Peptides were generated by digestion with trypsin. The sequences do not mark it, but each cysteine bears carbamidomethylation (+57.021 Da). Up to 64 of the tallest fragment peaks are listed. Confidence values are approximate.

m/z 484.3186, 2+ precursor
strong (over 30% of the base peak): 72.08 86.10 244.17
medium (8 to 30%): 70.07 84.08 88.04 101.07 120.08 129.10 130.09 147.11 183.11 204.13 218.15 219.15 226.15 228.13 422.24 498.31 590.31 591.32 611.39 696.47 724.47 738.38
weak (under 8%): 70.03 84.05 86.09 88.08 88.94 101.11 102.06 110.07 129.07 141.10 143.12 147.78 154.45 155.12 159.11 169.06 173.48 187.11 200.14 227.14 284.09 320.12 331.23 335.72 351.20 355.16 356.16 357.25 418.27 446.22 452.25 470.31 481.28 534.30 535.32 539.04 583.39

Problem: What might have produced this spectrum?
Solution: RLVEILPK 95%

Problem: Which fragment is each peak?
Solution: 147.11 y1+, 244.17 y2+, 357.25 y3+, 498.31 b4+, 611.39 b5+, 724.47 b6+, 129.10 y1-H2O+, 130.09 y1-NH3+, 226.15 y2-H2O+, 227.14 y2-NH3+, 481.28 b4-NH3+, 583.39 a5+, 696.47 a6+, 70.07 imm P, 72.08 imm V, 84.05 imm E-H2O, 84.08 imm K-NH3, 86.10 imm L/I, 101.11 imm K, 102.06 imm E

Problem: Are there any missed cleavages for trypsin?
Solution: 1 (after R1).

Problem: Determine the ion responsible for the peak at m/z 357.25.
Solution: What appears at m/z 357.25 is y3+, namely the last 3 residues (LPK), charge 1+.

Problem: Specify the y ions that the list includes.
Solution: y1, y2 and y3.